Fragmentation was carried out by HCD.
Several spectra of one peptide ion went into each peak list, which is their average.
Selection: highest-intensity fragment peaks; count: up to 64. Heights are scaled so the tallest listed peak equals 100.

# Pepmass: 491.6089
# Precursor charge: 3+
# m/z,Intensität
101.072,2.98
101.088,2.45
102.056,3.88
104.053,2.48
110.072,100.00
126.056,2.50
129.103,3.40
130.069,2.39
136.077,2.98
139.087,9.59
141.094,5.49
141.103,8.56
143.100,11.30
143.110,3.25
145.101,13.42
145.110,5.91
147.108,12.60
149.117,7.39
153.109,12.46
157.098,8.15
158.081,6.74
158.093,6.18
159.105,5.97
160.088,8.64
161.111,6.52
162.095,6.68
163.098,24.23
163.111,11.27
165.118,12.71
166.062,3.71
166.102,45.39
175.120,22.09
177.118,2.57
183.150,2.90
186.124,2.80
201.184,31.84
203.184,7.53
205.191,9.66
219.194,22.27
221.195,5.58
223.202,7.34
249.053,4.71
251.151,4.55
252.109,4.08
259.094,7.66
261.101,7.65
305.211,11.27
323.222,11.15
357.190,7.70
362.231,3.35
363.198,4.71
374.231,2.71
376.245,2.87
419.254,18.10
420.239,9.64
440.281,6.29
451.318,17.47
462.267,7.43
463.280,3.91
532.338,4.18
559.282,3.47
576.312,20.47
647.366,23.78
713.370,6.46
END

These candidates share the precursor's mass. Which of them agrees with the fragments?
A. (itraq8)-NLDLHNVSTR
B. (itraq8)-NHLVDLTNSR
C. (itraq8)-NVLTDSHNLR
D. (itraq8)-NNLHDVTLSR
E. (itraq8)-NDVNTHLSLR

(itraq8)-NLDLHNVSTR, labeled A.

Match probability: 99%
Peak assignments: 110.072: imm H, 158.093: y1-NH3, 175.120: y1, 305.211: tag ion, 357.190: y6++, 363.198: y3, 419.254: b1, 462.267: y4, 532.338: b2, 559.282: y5-NH3, 576.312: y5, 647.366: b3, 713.370: y6